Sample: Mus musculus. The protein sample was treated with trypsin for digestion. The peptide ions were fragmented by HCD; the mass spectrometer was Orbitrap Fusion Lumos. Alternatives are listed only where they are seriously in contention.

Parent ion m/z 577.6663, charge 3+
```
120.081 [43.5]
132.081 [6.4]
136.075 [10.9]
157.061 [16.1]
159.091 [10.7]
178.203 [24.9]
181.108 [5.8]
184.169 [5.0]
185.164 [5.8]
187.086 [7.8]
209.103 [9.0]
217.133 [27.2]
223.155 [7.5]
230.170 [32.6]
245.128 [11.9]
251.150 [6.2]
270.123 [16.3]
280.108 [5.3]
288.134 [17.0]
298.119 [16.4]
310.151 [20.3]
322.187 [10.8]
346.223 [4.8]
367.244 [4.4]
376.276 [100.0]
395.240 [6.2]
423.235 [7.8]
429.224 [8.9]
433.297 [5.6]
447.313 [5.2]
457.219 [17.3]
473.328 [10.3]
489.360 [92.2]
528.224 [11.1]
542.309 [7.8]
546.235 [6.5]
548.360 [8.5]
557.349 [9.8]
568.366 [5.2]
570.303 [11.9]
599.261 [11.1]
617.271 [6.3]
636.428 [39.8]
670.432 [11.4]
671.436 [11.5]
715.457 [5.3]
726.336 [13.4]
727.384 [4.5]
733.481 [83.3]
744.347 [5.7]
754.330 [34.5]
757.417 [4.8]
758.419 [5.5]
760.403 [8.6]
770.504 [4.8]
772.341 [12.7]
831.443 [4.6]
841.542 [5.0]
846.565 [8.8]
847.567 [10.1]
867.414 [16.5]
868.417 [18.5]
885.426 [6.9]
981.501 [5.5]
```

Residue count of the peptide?
Peptide length = 12 residues.

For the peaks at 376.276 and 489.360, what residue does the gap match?
Spacing 113.084 -> leucine or isoleucine (L/I), residue mass 113.084.

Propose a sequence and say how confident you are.
EWFTAHIIPFLK[TMT6plex]
Reliability: very high
Runners-up: none close

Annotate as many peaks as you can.
imm. F 120.081
imm. W 159.091
AH-CO internal 181.108
AH internal 209.103
PF-CO internal 217.133
HI-CO internal 223.155
whole tag 230.170
PF internal 245.128
HI internal 251.150
a2 288.134
b2-H2O 298.119
TAH internal 310.151
AHI internal 322.187
y4^2+ 367.244
y1 376.276
TAHI internal 423.235
FTAH internal 457.219
y2 489.360
b4-H2O 546.235
b5-H2O 617.271
y3 636.428
y4 733.481
a6 744.347
b6-H2O 754.330
b6 772.341
y5 846.565
b7-H2O 867.414
b7 885.426

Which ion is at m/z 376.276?
m/z 376.276 corresponds to y1, i.e. the last residue (K), charge 1+.

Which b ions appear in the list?
b6 and b7.